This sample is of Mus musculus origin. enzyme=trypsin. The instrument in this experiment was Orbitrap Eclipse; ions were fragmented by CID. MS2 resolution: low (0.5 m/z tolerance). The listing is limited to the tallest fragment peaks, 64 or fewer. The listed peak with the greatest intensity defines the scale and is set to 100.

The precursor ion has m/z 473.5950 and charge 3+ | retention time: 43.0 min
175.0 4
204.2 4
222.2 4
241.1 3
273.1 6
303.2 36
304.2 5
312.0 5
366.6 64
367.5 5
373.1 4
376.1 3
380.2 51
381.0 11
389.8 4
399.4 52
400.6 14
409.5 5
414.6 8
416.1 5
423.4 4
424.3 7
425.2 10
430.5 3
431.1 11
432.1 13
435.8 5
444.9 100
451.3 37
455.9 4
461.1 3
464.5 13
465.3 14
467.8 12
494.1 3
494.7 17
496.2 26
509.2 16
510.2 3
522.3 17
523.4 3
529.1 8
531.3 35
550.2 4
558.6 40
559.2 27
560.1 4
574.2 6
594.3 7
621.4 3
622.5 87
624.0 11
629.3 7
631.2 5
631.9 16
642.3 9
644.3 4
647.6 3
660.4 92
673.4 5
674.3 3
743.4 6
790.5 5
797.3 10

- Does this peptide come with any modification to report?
  Yes (a TMTpro tag on the N-terminus).

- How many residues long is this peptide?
  It has 9 residues.

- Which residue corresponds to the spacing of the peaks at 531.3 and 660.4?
  The gap equals 129.1 and corresponds to glutamate (E), which has a residue mass of 129.0.

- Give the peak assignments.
  y1+ (175.0); y2+ (303.2); y3+ (432.1); y4+ (531.3); y5+ (660.4); y6+ (797.3); y6++ (399.4); y7++ (455.9); b2+ (509.2); b3+ (622.5); b4++ (380.2); b5++ (444.9); b6++ (494.7); b7++ (558.6); y5-H2O+ (642.3); a3+ (594.3); prec-H2O+++ (467.8); b2+ 13C (510.2)

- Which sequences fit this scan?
  (tmtpro)-GFLHEVEQR 0.99

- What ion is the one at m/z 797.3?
  The ion y6+ gives the peak at m/z 797.3; it corresponds to the last 6 residues (HEVEQR), charge 1+.

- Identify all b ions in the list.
  b2, b3, b4, b5, b6 and b7.